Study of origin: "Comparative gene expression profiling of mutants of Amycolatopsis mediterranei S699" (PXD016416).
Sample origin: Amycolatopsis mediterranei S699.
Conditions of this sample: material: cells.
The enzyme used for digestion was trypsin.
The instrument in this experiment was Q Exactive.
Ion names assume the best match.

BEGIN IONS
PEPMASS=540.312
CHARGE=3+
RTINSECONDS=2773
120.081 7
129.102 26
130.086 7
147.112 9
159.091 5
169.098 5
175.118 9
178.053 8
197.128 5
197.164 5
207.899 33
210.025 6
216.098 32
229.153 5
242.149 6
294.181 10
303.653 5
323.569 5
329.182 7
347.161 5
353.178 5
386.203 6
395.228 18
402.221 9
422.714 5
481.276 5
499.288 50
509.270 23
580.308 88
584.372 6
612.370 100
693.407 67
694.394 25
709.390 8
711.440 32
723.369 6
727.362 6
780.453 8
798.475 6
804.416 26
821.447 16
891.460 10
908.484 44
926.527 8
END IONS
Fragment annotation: y1 147.112, y2 294.181, y3 395.228, y4 509.270, y5 580.308, y7 821.447, y8 908.484, b3 386.203, b4 499.288, b5 612.370, b6 711.440, b7 798.475, b8 926.527, y1-18 129.102, y1-17 130.086, y7-17 804.416, y7-18^2 402.221, y8-17 891.460, b4-18 481.276, b7-18 780.453, a5 584.372, int SQ 216.098, int QL 242.149, int SQL 329.182, F immonium 120.081
Likeliest peptide: KEQLLVSQLANTFK (99%)
Molecular formula: C73H123N19O22
Monoisotopic mass: 1617.9090 Da
Explained intensity: 72%
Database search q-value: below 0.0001
Species: Amycolatopsis mediterranei